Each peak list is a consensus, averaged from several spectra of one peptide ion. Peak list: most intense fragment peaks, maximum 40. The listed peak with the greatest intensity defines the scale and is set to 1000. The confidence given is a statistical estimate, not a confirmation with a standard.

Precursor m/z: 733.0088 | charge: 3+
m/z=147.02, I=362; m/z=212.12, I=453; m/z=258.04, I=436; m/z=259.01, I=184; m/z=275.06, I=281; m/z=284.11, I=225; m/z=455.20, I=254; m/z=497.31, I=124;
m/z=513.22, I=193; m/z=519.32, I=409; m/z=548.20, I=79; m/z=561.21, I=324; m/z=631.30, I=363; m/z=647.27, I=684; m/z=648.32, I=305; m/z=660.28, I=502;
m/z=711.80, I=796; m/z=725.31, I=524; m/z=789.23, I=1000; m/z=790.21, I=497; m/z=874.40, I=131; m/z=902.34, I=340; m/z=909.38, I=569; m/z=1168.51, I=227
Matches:
* HM[+15.9949]EFVEIQEEYVKDEQK (0.99)
Molecular formula: C96H145N23O34S; Theoretical neutral mass: 2196.0045 Da; Intensity explained: 65%; Order not fixed by the main ion series: H1-F4, Q8-E10, Y11-V12, D14-E15
Fragment ions: 147.02 y1, 275.06 y2, 519.32 y4, 647.27 y5, 909.38 y7, 455.20 y7++, 513.22 y12+++, 561.21 b4, 660.28 b5, 789.23 b6, 902.34 b7, 258.04 y2-NH3, 874.40 a7, 790.21 b6 13C

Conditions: Source species: Zea mays. Spectra were acquired by HCD fragmentation. Fragment m/z values are accurate only to about 0.5.